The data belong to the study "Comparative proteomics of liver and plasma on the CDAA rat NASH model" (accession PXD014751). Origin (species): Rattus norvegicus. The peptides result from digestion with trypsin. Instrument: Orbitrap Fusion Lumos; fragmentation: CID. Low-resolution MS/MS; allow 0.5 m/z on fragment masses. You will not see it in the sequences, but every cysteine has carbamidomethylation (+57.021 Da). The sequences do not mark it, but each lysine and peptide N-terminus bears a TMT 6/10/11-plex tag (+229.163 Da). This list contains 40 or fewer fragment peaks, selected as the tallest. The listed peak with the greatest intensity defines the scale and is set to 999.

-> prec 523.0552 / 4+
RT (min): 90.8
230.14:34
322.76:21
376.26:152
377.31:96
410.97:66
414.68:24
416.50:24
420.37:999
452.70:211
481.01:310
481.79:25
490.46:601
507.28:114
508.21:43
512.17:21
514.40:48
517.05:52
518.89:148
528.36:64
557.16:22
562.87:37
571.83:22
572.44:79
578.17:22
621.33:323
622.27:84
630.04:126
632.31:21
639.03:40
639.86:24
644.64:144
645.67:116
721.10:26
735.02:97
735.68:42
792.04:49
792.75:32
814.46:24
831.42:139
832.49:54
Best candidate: REEAKGEPINMK
P(correct): 99%
Elemental formula: C82[13C]12H160N21[15N]3O26S | Precursor mass error: -2.5 ppm | Explained intensity: 76% | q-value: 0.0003 | Source protein: Cytochrome P450 3A18 (Cyp3a18, Q64581) | Position in protein: 162-173 | Observed mass: 2088.192 Da | Stretches of unproven order: R1-E3, A4-G6
Peak assignments: 322.76 (b3^2+), 376.26 (y1), 420.37 (b7^3+), 452.70 (b8^3+), 481.01 (y6^2+), 490.46 (b9^3+), 507.28 (y2), 508.21 (y2 iso1), 518.89 (p-H2O^4+), 621.33 (y3), 622.27 (y3 iso1), 630.04 (b7^2+), 735.02 (b9^2+), 792.04 (b10^2+), 814.46 (y5-NH3), 831.42 (y5), 832.49 (y5 iso1)